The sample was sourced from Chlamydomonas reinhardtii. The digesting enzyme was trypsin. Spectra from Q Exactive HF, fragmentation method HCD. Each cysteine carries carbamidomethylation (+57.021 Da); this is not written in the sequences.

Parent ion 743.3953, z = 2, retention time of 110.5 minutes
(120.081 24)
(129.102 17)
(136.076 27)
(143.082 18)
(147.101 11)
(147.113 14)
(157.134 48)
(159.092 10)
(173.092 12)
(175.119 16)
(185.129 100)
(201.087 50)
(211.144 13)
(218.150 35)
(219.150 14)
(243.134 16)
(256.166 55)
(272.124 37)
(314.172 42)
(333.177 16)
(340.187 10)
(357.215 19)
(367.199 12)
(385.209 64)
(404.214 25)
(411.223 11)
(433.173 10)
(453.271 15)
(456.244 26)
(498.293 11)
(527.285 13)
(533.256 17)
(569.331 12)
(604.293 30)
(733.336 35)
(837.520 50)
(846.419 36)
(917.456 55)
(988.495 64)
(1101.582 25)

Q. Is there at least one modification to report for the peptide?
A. No reportable modification.

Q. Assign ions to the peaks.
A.
ion	m/z
y1 +K	147.113
y2 +A	218.150
y3 +D	333.177
y4 +A	404.214
y5 +E	533.256
y6 +A	604.293
y7 +E	733.336
y8 +L	846.419
y9 +A	917.456
y10 +A	988.495
y11 +L	1101.582
b2 +LA	185.129
b3 +A	256.166
b4 +E	385.209
b5 +L	498.293
b6 +A	569.331
y1-H2O	129.102
b4-H2O	367.199
a2	157.134
a4	357.215
AA internal	143.082
AE-CO internal	173.092
AE internal	201.087
EL internal	243.134
AAE internal	272.124
AEL internal	314.172

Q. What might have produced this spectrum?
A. LAAELAALEAEADAK
Posterior probability: 0.99
Alternative assignments: none